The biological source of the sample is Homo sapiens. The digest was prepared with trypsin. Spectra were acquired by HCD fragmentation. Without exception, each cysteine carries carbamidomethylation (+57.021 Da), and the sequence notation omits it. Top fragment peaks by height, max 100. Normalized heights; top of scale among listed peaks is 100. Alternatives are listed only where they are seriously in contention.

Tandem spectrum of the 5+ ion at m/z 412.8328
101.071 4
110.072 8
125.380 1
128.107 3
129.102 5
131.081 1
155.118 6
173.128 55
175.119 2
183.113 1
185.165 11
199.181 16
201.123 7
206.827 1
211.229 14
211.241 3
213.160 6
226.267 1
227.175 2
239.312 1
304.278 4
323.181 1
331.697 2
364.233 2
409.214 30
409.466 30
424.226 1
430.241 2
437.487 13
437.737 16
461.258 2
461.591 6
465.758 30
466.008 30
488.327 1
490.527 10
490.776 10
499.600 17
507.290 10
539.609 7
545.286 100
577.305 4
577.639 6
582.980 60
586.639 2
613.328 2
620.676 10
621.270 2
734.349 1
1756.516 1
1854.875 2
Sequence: TVIIHDRPDITHPRHPR - 99%
Mods: none
Formula: C90H146N32O24
Protein's organism: Homo sapiens
Precursor neutral mass: 2059.128 Da
Order not fixed by the main ion series: T1-V2, P8-D9, I10-H12, P13-P16
Ion assignments:
110.07 → Imm-H
173.13 → a2
175.12 → y1
183.11 → b2-H2O
185.17 → int. VI-CO
199.18 → int. II-CO
201.12 → b2
213.16 → int. VI
227.18 → int. II
323.18 → y5-NH3++
331.70 → y5++
364.23 → int. IIH
461.26 → y11+++
499.60 → y12+++
507.29 → y8++
545.29 → y13+++
582.98 → y14+++
613.33 → y10++
620.68 → y15+++